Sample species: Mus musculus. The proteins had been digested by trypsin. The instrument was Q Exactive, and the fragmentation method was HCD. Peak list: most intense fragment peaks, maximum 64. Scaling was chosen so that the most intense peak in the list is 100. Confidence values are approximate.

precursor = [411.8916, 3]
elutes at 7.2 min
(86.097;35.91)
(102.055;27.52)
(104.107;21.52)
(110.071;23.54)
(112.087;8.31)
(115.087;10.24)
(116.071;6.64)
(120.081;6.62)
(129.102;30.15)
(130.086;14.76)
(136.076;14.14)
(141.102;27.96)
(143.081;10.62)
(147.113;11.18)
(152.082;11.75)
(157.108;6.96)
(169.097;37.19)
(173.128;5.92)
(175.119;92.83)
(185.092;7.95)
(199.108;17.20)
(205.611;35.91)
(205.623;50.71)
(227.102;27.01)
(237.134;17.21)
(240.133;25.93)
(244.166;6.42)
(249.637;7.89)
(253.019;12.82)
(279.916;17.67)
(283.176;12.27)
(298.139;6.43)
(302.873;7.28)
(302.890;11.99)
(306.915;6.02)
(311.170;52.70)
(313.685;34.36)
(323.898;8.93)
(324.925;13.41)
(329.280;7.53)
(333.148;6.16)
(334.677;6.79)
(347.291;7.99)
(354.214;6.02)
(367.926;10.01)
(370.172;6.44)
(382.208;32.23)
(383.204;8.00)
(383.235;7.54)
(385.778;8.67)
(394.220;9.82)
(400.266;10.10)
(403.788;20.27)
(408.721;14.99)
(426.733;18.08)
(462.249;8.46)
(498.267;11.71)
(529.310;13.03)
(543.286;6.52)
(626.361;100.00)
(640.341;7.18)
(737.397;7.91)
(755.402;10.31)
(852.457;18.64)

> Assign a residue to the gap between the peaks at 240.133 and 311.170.
Taking the difference yields 71.037, in agreement with alanine (A), residue mass 71.037.

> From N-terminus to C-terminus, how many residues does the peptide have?
Residue count: 12.

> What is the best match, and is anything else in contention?
APAAAPEPERPK [very high, 99%]

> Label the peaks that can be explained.
| m/z | ion |
|---|---|
| 102.055 | Imm-E |
| 112.087 | Imm-R-NH3 |
| 129.102 | y(1)-H2O |
| 130.086 | y(1)-NH3 |
| 141.102 | a(2) |
| 147.113 | y(1) |
| 169.097 | b(2) |
| 240.133 | b(3) |
| 244.166 | y(2) |
| 283.176 | a(4) |
| 298.139 | internal APE |
| 311.170 | b(4) |
| 313.685 | y(5)(2+) |
| 354.214 | a(5) |
| 382.208 | b(5) |
| 383.204 | internal PER |
| 400.266 | y(3) |
| 426.733 | y(7)(2+) |
| 462.249 | y(8)(2+) |
| 529.310 | y(4) |
| 626.361 | y(5) |
| 737.397 | y(6)-H2O |
| 755.402 | y(6) |
| 852.457 | y(7) |

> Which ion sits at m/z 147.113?
The ion y(1) accounts for m/z 147.113: the last residue (K), charge 1+.